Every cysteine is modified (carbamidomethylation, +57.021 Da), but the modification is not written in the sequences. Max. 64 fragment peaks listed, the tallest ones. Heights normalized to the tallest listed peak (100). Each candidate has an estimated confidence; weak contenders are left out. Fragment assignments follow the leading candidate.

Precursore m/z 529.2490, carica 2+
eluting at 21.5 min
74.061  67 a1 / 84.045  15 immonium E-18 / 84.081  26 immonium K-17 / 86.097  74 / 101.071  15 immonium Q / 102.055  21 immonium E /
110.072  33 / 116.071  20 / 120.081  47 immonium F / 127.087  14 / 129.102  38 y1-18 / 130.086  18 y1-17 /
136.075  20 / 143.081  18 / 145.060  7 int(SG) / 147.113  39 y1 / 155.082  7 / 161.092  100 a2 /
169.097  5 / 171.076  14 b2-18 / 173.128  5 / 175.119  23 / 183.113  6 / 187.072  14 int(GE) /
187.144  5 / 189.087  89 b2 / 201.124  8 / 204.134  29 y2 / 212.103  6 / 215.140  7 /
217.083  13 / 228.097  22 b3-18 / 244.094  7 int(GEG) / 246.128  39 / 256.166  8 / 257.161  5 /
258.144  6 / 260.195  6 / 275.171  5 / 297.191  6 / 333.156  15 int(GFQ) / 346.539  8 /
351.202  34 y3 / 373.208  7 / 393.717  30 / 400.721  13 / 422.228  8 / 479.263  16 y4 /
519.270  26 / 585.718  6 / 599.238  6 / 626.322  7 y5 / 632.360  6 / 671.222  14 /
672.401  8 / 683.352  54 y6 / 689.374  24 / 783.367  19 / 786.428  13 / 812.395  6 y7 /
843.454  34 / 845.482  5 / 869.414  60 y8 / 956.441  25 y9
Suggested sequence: TSGEGFQFGK [0.99]
Formula: C47H68N12O16; Mass error: -3.9 ppm; Backbone bonds with an ion: 9 of 9; Measured neutral mass: 1056.483 Da; Order not fixed by the main ion series: none

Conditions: The sample comes from Homo sapiens. Conditions of this sample: run type: fraction series; strain: Hep3B; material: cells; health: hepatocellular carcinoma; method: Q Exactive, data-dependent LC-MS/MS; fraction: fraction 1. Fragmentation = HCD.